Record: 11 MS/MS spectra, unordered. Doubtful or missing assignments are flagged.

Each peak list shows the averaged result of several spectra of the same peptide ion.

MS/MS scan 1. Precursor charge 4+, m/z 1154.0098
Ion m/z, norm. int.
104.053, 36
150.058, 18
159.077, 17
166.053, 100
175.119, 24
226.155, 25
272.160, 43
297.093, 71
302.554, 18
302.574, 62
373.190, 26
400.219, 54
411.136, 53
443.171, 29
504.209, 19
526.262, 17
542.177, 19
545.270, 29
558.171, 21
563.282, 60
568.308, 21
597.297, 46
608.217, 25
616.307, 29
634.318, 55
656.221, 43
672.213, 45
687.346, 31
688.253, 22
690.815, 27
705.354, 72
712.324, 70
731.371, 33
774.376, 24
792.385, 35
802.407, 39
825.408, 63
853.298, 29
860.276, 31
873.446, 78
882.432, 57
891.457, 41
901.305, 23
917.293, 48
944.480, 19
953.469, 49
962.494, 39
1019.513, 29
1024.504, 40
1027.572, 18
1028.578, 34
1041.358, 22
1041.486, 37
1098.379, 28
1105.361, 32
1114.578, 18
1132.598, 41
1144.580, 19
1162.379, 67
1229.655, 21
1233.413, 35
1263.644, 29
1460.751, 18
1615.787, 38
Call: SALQYAASVAGLMITTEC[Carbamidomethyl]MVTDLPKN[Deamidated]DAADLGAAGGMGGMGGM[Oxidation]GGM[Oxidation]M
Confidence: long shot, 15%
Other possibilities: SALQYAASVAGLMITTEC[Carbamidomethyl]MVTDLPKN[Deamidated]DAADLGAAGGM[Oxidation]GGMGGMGGMM[Oxidation] (long shot, 10%); SALQYAASVAGLMITTEC[Carbamidomethyl]MVTDLPKN[Deamidated]DAADLGAAGGMGGM[Oxidation]GGMGGMM[Oxidation] (long shot, 10%); SALQYAASVAGLMITTEC[Carbamidomethyl]MVTDLPKN[Deamidated]DAADLGAAGGMGGM[Oxidation]GGMGGM[Oxidation]M (long shot, 10%); other (toss-up, 55%)
Fragment annotation for the first candidate: 104.053 imm. M; 150.058 y1; 159.077 b2; 226.155 internal-PK; 272.160 b3; 297.093 y2; 373.190 internal-AGLM; 400.219 b4; 411.136 y4; 545.270 b5-H2O; 558.171 y5; 563.282 b5; 608.217 y7-CH4SO; 616.307 b6-H2O; 634.318 b6; 672.213 y7; 687.346 b7-H2O; 705.354 b7; 774.376 b8-H2O; 792.385 b8; 853.298 y10-CH4SO; 860.276 y9; 873.446 b9-H2O; 891.457 b9; 917.293 y10; 944.480 b10-H2O; 962.494 b10; 1019.513 b11; 1041.358 y12-CH4SO; 1098.379 y13-CH4SO; 1105.361 y12; 1114.578 b12-H2O; 1132.598 b12; 1162.379 y13; 1233.413 y14; 1263.644 b13; 1460.751 b15-NH3

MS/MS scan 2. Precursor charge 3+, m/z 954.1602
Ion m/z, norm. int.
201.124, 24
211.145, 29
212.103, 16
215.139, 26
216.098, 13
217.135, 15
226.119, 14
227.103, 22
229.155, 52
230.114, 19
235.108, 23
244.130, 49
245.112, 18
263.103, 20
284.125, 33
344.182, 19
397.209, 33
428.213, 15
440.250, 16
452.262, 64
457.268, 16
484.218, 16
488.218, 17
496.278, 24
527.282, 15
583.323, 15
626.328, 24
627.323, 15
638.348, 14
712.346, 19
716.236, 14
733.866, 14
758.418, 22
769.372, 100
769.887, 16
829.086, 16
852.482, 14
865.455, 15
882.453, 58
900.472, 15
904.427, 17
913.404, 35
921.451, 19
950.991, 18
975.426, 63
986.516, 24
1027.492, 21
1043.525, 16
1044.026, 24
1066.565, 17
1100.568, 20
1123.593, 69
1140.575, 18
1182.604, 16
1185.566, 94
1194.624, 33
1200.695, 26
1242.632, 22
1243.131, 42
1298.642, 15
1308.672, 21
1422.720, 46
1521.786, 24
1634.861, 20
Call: SLPAEWSNIDILVNNAGLALGMEPAHK
Confidence: very likely, 90%
Other possibilities: none found
Fragment annotation: 201.124 b2; 452.262 y4; 484.218 internal-PAEW; 712.346 y6; 769.372 y7; 882.453 y8; 1066.565 y10; 1123.593 y11; 1194.624 y12; 1308.672 y13; 1422.720 y14; 1521.786 y15; 1634.861 y16

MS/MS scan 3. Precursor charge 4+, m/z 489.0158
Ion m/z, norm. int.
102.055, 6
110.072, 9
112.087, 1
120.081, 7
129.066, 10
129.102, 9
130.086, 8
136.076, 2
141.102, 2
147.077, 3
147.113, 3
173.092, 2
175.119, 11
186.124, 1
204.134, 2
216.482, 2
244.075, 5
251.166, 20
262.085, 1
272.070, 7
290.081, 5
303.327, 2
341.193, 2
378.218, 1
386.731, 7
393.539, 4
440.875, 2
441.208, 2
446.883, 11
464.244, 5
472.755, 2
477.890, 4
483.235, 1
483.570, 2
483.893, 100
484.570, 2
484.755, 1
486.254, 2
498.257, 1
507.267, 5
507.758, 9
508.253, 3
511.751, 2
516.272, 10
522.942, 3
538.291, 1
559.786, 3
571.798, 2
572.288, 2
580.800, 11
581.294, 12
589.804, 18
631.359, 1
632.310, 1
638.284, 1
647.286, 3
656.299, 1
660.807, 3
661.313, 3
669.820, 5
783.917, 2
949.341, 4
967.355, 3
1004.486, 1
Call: not identified

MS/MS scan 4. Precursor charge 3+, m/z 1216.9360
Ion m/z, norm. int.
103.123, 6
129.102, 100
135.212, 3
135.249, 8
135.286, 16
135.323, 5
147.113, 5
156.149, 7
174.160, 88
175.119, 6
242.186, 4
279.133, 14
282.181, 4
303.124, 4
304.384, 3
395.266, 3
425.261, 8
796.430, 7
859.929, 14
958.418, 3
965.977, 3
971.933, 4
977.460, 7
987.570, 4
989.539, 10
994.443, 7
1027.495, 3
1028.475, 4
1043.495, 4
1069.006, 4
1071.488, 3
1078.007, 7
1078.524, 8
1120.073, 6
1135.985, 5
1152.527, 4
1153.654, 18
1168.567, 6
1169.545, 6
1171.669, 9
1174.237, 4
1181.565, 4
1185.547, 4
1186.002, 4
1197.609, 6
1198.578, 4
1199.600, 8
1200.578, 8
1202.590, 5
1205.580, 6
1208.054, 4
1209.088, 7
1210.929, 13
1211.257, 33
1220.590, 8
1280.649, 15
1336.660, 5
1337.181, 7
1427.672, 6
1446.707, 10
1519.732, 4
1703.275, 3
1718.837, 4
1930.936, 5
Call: RRPGMYTDTTRPNHLGQEVIDNSVDEALAGHAK
Confidence: toss-up, 60%
Other possibilities: other (toss-up, 40%)
Fragment annotation: 129.102 y1-H2O; 147.113 y1; 796.430 y8; 977.460 b8; 1210.929 p-H2O³⁺; 1211.257 p-NH3³⁺; 1336.660 y25²⁺; 1337.181 y25²⁺ M+1

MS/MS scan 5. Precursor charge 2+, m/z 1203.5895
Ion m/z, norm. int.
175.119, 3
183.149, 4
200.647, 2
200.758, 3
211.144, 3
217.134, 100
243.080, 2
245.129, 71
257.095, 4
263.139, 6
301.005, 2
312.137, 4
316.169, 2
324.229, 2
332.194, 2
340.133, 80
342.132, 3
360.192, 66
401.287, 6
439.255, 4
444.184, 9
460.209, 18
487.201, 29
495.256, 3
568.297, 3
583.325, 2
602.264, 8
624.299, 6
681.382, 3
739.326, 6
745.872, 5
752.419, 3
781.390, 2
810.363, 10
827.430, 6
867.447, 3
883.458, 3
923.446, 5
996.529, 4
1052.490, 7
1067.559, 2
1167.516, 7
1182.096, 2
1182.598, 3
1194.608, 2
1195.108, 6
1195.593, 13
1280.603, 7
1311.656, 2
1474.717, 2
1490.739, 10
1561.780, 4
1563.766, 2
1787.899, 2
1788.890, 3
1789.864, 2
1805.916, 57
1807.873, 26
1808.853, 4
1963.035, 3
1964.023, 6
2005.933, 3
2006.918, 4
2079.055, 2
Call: RGDDFITLN[Deamidated]AEQAMQGAADILR
Confidence: toss-up, 55%
Other possibilities: other (toss-up, 45%)
Fragment annotation: 175.119 y1; 312.137 b3-NH3; 401.287 y3; 444.184 b4; 1194.608 p-H2O²⁺; 1195.108 p-NH3²⁺; 1195.593 p-NH3²⁺ M+1; 1563.766 b14; 1963.035 y18; 1964.023 y18 M+1; 2005.933 b19; 2006.918 b19 M+1

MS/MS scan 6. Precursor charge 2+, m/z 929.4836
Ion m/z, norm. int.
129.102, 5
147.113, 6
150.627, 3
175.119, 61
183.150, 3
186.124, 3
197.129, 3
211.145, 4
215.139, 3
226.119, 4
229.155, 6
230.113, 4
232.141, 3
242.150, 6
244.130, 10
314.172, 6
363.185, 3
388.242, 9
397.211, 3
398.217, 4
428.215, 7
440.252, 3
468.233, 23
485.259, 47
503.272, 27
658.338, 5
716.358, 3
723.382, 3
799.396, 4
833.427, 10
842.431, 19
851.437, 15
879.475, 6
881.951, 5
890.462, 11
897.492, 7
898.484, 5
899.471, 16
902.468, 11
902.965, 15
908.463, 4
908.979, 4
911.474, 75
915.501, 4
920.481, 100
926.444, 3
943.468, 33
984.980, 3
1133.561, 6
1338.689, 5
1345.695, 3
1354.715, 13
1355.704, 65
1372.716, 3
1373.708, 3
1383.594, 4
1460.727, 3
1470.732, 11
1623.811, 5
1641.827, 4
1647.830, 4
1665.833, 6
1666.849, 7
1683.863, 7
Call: RMLQEAVDALLDN[Deamidated]GRR
Confidence: very likely, 90%
Other possibilities: none found
Fragment annotation: 175.119 y1; 242.150 internal-LQ; 388.242 y3; 428.215 internal-QEAV; 485.259 y4-H2O; 503.272 y4; 658.338 b5; 833.427 b15-H2O²⁺; 842.431 b15²⁺; 851.437 y15²⁺; 897.492 y8-H2O; 898.484 y8-NH3; 915.501 y8; 920.481 p-H2O²⁺; 926.444 b8-NH3; 943.468 b8; 1338.689 b12-NH3; 1355.704 b12; 1470.732 b13; 1665.833 b15-H2O; 1666.849 b15-H2O M+1; 1683.863 b15

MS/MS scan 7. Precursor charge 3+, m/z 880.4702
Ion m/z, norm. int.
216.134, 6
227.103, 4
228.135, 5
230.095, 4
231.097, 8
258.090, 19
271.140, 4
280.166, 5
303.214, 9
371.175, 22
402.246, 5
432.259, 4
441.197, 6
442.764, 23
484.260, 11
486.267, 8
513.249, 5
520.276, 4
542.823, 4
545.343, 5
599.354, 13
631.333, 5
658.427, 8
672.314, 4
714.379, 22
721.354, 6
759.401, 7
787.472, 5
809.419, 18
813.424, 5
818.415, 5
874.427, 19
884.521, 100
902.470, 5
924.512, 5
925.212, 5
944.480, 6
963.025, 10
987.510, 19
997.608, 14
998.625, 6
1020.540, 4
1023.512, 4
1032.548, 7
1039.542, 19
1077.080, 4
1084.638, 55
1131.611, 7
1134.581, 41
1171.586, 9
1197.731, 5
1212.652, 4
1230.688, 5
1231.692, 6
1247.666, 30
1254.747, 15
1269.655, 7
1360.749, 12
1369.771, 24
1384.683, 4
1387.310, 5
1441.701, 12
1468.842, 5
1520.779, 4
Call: SKGN[Deamidated]VIDPLDMVDGISLPELLEKR
Confidence: near certain, 99%
Other possibilities: none found
Fragment annotation: 216.134 b2; 227.103 internal-PE; 303.214 y2; 432.259 y3; 441.197 internal-DPLD; 442.764 y7²⁺; 542.823 y9²⁺; 545.343 y4; 658.427 y5; 787.472 y6; 884.521 y7; 963.025 y17²⁺; 997.608 y8; 998.625 y8 M+1; 1020.540 y18²⁺; 1023.512 b10-NH3; 1077.080 y19²⁺; 1084.638 y9; 1197.731 y10; 1212.652 y22²⁺; 1254.747 y11; 1369.771 y12; 1468.842 y13

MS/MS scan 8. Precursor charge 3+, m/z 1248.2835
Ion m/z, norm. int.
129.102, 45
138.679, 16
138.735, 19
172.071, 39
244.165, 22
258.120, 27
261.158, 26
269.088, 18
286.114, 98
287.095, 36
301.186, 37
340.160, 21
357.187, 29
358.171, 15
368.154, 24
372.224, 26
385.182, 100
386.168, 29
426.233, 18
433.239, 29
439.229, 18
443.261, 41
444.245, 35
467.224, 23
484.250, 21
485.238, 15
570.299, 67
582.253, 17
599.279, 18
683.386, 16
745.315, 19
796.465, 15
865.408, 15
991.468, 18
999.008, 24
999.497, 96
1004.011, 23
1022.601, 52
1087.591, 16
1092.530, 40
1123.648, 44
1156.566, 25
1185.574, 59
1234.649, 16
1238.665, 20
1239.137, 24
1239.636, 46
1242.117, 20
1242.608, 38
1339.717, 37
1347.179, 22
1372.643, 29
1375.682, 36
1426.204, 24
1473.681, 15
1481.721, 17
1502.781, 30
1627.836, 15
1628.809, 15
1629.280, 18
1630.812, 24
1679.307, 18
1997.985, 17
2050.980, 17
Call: SGTRVNYQTGPIVWGEPGTN[Deamidated]GQHAFYQLIHQGTK
Confidence: very likely, 90%
Other possibilities: none found
Fragment annotation: 129.102 y1-H2O; 385.182 b4-NH3; 433.239 y4; 484.250 b5-NH3; 570.299 y5; 683.386 y6; 796.465 y7; 999.497 y18²⁺; 1087.591 y9; 1092.530 y20²⁺; 1185.574 y21²⁺; 1234.649 y10; 1242.608 p-NH3³⁺; 1627.836 y14; 1997.985 y18

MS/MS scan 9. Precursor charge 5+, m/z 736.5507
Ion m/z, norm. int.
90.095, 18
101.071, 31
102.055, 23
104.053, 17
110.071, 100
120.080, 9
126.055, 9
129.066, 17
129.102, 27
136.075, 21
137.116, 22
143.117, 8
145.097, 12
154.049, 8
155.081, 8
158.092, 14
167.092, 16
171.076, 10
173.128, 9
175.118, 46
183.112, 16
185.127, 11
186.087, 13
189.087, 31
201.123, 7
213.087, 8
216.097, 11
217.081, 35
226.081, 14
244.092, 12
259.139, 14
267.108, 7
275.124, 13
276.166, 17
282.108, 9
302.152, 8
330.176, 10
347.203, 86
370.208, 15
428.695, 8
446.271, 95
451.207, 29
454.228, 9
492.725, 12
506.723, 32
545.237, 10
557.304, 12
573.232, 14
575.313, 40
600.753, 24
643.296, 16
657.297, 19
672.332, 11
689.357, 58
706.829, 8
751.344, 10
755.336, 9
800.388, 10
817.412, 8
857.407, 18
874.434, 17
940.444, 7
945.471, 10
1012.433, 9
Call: RSEMCLVM[Oxidation]EQMGLVVEAHHHEVATAGQNEVATR
Confidence: toss-up, 50%
Other possibilities: RSEM[Oxidation]CLVMEQMGLVVEAHHHEVATAGQNEVATR (long shot, 20%); RSEMCLVMEQM[Oxidation]GLVVEAHHHEVATAGQNEVATR (long shot, 15%)
Fragment annotation for the first candidate: 101.071 imm. Q; 102.055 imm. E; 104.053 imm. M; 110.071 imm. H; 129.066 internal-AG; 158.092 y1-NH3; 175.118 y1; 186.087 internal-GQ; 189.087 internal-SE-CO; 216.097 internal-NE-CO; 217.081 internal-SE; 226.081 internal-NE-H2O; 244.092 internal-NE; 259.139 y2-NH3; 267.108 internal-HE; 275.124 internal-HH; 276.166 y2; 302.152 internal-MGL; 330.176 y3-NH3; 347.203 y3; 446.271 y4; 557.304 y5-H2O; 575.313 y5; 672.332 y6-NH3; 689.357 y6; 800.388 y7-NH3; 817.412 y7; 857.407 y8-NH3; 874.434 y8; 945.471 y9

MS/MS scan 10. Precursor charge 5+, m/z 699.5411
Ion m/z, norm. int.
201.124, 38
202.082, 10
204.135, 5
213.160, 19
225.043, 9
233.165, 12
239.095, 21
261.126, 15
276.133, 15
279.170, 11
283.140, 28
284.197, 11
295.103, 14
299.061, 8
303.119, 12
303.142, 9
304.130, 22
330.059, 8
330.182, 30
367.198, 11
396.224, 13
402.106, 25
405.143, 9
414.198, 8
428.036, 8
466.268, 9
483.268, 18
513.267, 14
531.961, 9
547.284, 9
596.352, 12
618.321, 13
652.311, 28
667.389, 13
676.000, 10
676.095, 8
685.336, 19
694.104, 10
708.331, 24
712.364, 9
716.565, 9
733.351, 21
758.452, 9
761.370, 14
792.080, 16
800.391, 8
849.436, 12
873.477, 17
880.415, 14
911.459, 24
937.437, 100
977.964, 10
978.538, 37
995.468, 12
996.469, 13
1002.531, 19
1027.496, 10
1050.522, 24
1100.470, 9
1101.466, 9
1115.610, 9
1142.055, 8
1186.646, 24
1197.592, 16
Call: RPGMYTDTTRPNHLGQEVIDN[Deamidated]SVDEALAGHAK
Confidence: very likely, 85%
Other possibilities: other (long shot, 15%)
Fragment annotation: 201.124 y2-NH3; 414.198 internal-GQEV; 483.268 y5; 596.352 y6; 652.311 b17³⁺; 667.389 y7; 685.336 b18³⁺; 761.370 b20³⁺; 911.459 y9; 977.964 b17²⁺; 1027.496 b18²⁺

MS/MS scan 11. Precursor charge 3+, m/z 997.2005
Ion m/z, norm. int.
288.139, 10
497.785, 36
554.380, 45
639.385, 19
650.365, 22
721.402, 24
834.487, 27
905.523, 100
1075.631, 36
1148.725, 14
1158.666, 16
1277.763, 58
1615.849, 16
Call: RGVLKPGVELVEPTS[Phospho]GNTGIALAYVAAAR
Confidence: toss-up, 40%
Other possibilities: RGVLKPGVELVEPTSGNT[Phospho]GIALAYVAAAR (long shot, 30%); RGVLKPGVELVEPT[Phospho]SGNTGIALAYVAAAR (long shot, 20%)
Fragment annotation for the first candidate: 554.380 b5; 639.385 b12²⁺; 650.365 y6; 721.402 y7; 834.487 y8; 905.523 y9; 1075.631 y11; 1148.725 b11; 1158.666 y12-H2O; 1277.763 b12

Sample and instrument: The analysed material came from Escherichia coli. The technique used to fragment the peptides was HCD.